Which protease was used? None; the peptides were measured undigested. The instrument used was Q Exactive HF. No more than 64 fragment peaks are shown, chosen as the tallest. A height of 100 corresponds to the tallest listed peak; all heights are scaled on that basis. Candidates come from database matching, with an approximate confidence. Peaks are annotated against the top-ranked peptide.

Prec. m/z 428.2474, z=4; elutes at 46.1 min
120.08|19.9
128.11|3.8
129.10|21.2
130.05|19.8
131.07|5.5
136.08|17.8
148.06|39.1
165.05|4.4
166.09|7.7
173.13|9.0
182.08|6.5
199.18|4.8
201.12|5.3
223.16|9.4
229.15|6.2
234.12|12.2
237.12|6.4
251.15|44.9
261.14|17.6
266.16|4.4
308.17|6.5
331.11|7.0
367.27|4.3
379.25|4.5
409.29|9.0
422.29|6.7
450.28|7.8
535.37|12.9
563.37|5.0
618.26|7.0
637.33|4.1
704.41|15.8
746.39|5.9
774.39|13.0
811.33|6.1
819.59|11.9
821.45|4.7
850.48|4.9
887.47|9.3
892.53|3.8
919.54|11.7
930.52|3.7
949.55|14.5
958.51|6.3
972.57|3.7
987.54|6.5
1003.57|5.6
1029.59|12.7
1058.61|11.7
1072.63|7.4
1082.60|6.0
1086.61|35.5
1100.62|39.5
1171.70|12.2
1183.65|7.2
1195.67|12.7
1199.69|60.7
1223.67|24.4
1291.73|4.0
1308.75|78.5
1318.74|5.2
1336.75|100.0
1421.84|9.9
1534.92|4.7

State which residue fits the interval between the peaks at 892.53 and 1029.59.
Observed difference: 137.06. Matching residue: histidine (H). Residue mass: 137.06.

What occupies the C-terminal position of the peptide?
Glutamate (E)

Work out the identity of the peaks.
148.06 (y1 +E); 261.14 (y2 +I); 251.15 (b2 +LH); 379.25 (b3 +K); 450.28 (b4 +A); 563.37 (b5 +I); 892.53 (b8 +SLE); 1029.59 (b9 +H); 1100.62 (b10 +A); 1199.69 (b11 +V); 1336.75 (b12 +H); 130.05 (y1-H2O); 1082.60 (b10-H2O); 1318.74 (b12-H2O); 223.16 (a2); 422.29 (a4); 535.37 (a5); 1072.63 (a10); 1171.70 (a11); 1308.75 (a12); 173.13 (IS-CO internal); 201.12 (IS internal); 266.16 (HK internal); 308.17 (HAV internal)

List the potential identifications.
LHKAISLEHAVHIIE (99%)

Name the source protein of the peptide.
Semaphorin-4D (SEMA4D, Q92854, Homo sapiens), residues 448 to 462.

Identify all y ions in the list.
y1 and y2.

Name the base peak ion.
It is b12 at m/z 1336.75: the first 12 residues (LHKAISLEHAVH), charge 1+.